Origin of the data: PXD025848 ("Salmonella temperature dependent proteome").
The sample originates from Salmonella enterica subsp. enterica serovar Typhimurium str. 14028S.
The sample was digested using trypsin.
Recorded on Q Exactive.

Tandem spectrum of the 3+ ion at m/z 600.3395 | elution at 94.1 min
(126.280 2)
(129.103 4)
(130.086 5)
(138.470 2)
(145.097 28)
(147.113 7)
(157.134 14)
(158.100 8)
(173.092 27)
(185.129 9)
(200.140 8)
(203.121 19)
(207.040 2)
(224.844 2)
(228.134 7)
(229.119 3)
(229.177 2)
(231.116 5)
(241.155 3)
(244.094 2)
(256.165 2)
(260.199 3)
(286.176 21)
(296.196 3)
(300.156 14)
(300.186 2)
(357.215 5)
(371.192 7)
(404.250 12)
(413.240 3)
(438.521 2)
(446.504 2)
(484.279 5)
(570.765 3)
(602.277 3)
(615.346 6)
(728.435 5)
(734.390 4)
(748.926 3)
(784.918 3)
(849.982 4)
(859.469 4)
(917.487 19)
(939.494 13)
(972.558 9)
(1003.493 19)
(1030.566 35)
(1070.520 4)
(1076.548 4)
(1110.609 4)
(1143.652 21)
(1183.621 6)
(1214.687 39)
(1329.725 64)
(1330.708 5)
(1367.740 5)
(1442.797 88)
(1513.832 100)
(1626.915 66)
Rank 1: TALAIDAIINQRDSGIK
Conf.: 0.99
Not ruled out: n/a
Modifications: none
Calculated mass: 1797.9949 Da
Error: +1.0 ppm
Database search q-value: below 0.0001
Observed mass: 1797.997 Da
Stretches of unproven order: T1-A2, N10-D13, S14-G15
Ion assignments:
y1-18: 129.103
y1-17: 130.086
a2: 145.097
y1: 147.113
int AL-28: 157.134
b2: 173.092
int AL: 185.129
int IN-28: 200.140
int IN: 228.134
int ID: 229.119
int ALA: 256.165
y2: 260.199
b3: 286.176
int AID: 300.156
b4: 357.215
int AIDA: 371.192
y4: 404.250
int LAID: 413.240
y8: 917.487
y9: 1030.566
y10: 1143.652
y11: 1214.687
y12: 1329.725
y13: 1442.797
y14: 1513.832
y15: 1626.915